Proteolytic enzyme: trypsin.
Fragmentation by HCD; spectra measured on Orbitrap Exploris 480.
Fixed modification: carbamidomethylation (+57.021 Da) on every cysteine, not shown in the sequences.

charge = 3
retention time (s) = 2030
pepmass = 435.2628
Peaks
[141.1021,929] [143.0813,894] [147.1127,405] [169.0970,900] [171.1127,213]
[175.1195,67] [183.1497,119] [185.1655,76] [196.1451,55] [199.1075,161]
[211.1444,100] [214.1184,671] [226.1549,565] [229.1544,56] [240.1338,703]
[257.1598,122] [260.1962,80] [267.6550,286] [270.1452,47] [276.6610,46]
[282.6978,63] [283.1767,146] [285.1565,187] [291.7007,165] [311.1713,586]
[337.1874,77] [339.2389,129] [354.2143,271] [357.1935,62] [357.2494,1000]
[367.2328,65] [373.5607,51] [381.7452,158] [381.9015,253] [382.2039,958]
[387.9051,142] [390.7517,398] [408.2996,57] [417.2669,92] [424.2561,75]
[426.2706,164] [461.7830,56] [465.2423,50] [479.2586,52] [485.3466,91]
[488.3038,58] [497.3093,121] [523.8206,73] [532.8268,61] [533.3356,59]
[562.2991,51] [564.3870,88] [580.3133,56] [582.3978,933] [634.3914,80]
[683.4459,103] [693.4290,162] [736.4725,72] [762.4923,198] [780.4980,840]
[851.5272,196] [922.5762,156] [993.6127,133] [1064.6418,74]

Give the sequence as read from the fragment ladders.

Precursor m/z 435.2628 at 3+ works out to 1302.767 Da neutral mass.

The y series goes from the C-terminus, and its starting value is water plus a proton (19.018):
y1 147.1127: +128.0949 = K
y2 260.1962: +113.0835 = L/I
y3 357.2494: +97.0532 = P
y4 485.3466: +128.0972 = K
y5 582.3978: +97.0512 = P
y6 683.4459: +101.0481 = T
y7 780.4980: +97.0521 = P
y8 851.5272: +71.0292 = A
y9 922.5762: +71.0490 = A
y10 993.6127: +71.0365 = A
y11 1064.6418: +71.0291 = A
Subtract the last y ion from the whole peptide (MH+): 239.13 = residues not identified by this step

Starting from a proton (1.007), the b series reads from the N-terminus:
b2 143.0813: +142.0740 = a mass that would fit A + A
b3 240.1338: +97.0525 = P
b4 311.1713: +71.0375 = A
b5 382.2039: +71.0326 = A

Partial sequence: (142.0740 Da)PAAAAPTPKPLK. L is written for L/I.

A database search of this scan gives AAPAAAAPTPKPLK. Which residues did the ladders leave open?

142.0740: AA, 142.074 by calculation
Total: 1302.766 Da calculated, 1302.767 Da from the precursor.

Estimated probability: 99%
Fragment matches: 147.1127 is y1, 260.1962 is y2, 357.2494 is y3, 485.3466 is y4, 582.3978 is y5, 291.7007 is y5²⁺, 683.4459 is y6, 780.4980 is y7, 390.7517 is y7²⁺, 851.5272 is y8, 426.2706 is y8²⁺, 922.5762 is y9, 461.7830 is y9²⁺, 993.6127 is y10, 497.3093 is y10²⁺, 1064.6418 is y11, 532.8268 is y11²⁺, 387.9051 is y12³⁺, 143.0813 is b2, 240.1338 is b3, 311.1713 is b4, 382.2039 is b5, 339.2389 is y3-H2O, 762.4923 is y7-H2O, 381.7452 is y7-H2O²⁺, 417.2669 is y8-H2O²⁺, 488.3038 is y10-H2O²⁺, 523.8206 is y11-H2O²⁺, 283.1767 is a4, 354.2143 is a5, 141.1021 is internal-AP-CO, 169.0970 is internal-AP, 171.1127 is internal-PT-CO, 183.1497 is internal-PL-CO, 199.1075 is internal-PT, 211.1444 is internal-PL, 214.1184 is internal-AAA, 226.1549 is internal-PK, 270.1452 is internal-APT, 285.1565 is internal-AAAA, 424.2561 is internal-PTPK, 479.2586 is internal-PAAAAP, 634.3914 is internal-PTPKPL